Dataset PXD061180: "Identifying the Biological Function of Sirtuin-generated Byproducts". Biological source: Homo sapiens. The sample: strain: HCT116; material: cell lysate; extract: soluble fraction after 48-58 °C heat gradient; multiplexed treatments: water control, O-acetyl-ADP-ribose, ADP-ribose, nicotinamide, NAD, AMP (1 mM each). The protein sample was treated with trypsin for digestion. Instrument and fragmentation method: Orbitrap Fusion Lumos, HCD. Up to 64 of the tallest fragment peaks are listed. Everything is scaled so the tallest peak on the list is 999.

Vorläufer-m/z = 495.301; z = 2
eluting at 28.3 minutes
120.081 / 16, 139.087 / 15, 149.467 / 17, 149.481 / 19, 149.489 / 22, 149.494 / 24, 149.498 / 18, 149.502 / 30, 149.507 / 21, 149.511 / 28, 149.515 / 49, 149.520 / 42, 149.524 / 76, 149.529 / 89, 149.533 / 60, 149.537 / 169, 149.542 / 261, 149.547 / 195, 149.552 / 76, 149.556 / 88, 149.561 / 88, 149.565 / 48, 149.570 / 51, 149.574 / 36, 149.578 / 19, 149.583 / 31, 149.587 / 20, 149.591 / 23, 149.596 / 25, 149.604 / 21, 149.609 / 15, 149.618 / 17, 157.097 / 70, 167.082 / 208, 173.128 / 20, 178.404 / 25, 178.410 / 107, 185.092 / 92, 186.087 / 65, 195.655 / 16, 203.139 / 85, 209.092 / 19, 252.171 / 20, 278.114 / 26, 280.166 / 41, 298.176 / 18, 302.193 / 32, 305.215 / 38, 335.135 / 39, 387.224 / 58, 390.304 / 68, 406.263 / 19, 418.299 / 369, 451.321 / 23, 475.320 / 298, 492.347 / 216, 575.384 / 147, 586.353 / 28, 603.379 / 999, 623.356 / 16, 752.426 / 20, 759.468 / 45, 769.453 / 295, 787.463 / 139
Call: [TMTpro]-IGQPSIA, more likely than not
Marked peaks:
120.081 / 16 unknown, 139.087 / 15 unknown, 149.467 / 17 unknown, 149.481 / 19 unknown, 149.489 / 22 unknown, 149.494 / 24 unknown, 149.498 / 18 unknown, 149.502 / 30 unknown, 149.507 / 21 unknown, 149.511 / 28 unknown, 149.515 / 49 unknown, 149.520 / 42 unknown, 149.524 / 76 unknown, 149.529 / 89 unknown, 149.533 / 60 unknown, 149.537 / 169 unknown, 149.542 / 261 unknown, 149.547 / 195 unknown, 149.552 / 76 unknown, 149.556 / 88 unknown, 149.561 / 88 unknown, 149.565 / 48 unknown, 149.570 / 51 unknown, 149.574 / 36 unknown, 149.578 / 19 unknown, 149.583 / 31 unknown, 149.587 / 20 unknown, 149.591 / 23 unknown, 149.596 / 25 unknown, 149.604 / 21 unknown, 149.609 / 15 unknown, 149.618 / 17 unknown, 157.097 / 70 int(PS-CO), 167.082 / 208 int(PS-H2O), 173.128 / 20 unknown, 178.404 / 25 unknown, 178.410 / 107 unknown, 185.092 / 92 int(PS), 186.087 / 65 int(GQ), 195.655 / 16 unknown, 203.139 / 85 y2, 209.092 / 19 unknown, 252.171 / 20 unknown, 278.114 / 26 unknown, 280.166 / 41 int(PSI-H2O), 298.176 / 18 int(PSI), 302.193 / 32 unknown, 305.215 / 38 tag ion, 335.135 / 39 unknown, 387.224 / 58 y4, 390.304 / 68 a1, 406.263 / 19 unknown, 418.299 / 369 b1, 451.321 / 23 unknown, 475.320 / 298 b2, 492.347 / 216 unknown, 575.384 / 147 a3, 586.353 / 28 b3-NH3, 603.379 / 999 b3, 623.356 / 16 unknown, 752.426 / 20 unknown, 759.468 / 45 a5, 769.453 / 295 b5-H2O, 787.463 / 139 b5